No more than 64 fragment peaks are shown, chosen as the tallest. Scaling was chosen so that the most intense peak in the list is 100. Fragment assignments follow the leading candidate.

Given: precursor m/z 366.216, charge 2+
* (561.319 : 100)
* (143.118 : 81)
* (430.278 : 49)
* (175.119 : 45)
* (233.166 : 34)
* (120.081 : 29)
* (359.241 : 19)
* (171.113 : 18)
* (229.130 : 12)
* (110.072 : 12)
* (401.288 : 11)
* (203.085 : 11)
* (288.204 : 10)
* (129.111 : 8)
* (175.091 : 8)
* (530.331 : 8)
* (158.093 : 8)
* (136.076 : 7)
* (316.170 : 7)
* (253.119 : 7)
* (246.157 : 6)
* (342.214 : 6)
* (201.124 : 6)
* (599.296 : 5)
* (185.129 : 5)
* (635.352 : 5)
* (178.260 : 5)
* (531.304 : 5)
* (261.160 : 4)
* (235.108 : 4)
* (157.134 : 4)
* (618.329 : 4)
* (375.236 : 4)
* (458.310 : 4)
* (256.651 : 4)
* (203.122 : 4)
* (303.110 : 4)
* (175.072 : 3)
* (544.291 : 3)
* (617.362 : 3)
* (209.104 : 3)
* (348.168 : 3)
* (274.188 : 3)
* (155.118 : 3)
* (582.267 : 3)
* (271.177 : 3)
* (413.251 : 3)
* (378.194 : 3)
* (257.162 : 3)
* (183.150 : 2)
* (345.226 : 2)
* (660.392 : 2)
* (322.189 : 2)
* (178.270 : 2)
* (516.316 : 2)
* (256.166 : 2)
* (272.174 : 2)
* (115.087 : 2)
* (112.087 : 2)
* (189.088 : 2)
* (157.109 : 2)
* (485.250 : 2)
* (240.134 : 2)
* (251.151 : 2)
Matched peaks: y5 = 561.319 | a2 = 143.118 | y4 = 430.278 | y1 = 175.119 | y3 = 359.241 | b2 = 171.113 | y2-NH3 = 229.130 | MA internal = 203.085 | MA-CO internal = 175.091 | y1-NH3 = 158.093 | MAL internal = 316.170 | y2 = 246.157 | y3-NH3 = 342.214 | AL internal = 185.129 | AL-CO internal = 157.134 | y5-NH3 = 544.291 | y4-NH3 = 413.251 | y6 = 660.392 | ALA internal = 256.166 | immonium R-NH3 = 112.087 | y1-H2O = 157.109
Ranking:
  AVMALAR | secure, 99%
PTMs: none
Calculated mass: 730.4160 Da
Intensity explained: 62%
Protein match: Hypothetical conserved protein (RHE_CH00874, Q2KBV1)
Observed mass: 730.417 Da

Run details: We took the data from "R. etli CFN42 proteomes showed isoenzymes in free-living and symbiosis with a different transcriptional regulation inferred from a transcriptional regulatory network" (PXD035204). The material is from Rhizobium etli CFN 42. The digestion used trypsin. Instrument: LTQ (fragmentation by HCD).